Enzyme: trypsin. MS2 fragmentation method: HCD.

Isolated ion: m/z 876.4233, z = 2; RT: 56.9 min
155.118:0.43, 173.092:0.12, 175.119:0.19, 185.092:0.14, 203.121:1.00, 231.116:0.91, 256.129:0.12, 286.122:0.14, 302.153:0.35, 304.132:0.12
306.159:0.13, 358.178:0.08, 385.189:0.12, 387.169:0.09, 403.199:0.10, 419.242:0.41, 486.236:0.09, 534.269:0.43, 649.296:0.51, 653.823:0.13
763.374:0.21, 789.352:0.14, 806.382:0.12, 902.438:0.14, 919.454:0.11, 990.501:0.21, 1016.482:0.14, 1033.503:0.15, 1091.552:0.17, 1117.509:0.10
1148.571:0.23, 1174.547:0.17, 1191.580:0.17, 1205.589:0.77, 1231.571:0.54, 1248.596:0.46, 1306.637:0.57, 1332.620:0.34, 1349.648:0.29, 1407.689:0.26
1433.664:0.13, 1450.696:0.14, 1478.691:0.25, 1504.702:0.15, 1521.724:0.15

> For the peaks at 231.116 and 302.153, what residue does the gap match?
They sit 71.037 apart, and that matches alanine (A) (residue mass 71.037).

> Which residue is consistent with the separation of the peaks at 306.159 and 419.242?
Between the peaks lies a gap of 113.083, matching leucine or isoleucine (L/I), for which the residue mass is 113.084.

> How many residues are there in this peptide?
16 amino acid residues.

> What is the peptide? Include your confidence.
VMATTGGTNLR[+0.9840]DDIMR [98%]

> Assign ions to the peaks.
175.119 = y1; 306.159 = y2; 419.242 = y3; 534.269 = y4; 649.296 = y5; 806.382 = y6; 919.454 = y7; 1033.503 = y8; 1191.580 = y10; 1248.596 = y11; 1349.648 = y12; 1450.696 = y13; 1521.724 = y14; 231.116 = b2; 302.153 = b3; 403.199 = b4; 789.352 = y6-NH3; 902.438 = y7-NH3; 1016.482 = y8-NH3; 1174.547 = y10-NH3; 1231.571 = y11-NH3; 1332.620 = y12-NH3; 1433.664 = y13-NH3; 1504.702 = y14-NH3; 385.189 = b4-H2O; 486.236 = b5-H2O; 203.121 = a2; 173.092 = internal AT; 286.122 = internal MAT-H2O; 304.132 = internal MAT

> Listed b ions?
b2, b3 and b4.

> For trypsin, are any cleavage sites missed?
Zero.

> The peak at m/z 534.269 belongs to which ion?
Assignment for m/z 534.269: y4, i.e. the last 4 residues (DIMR), charge 1+.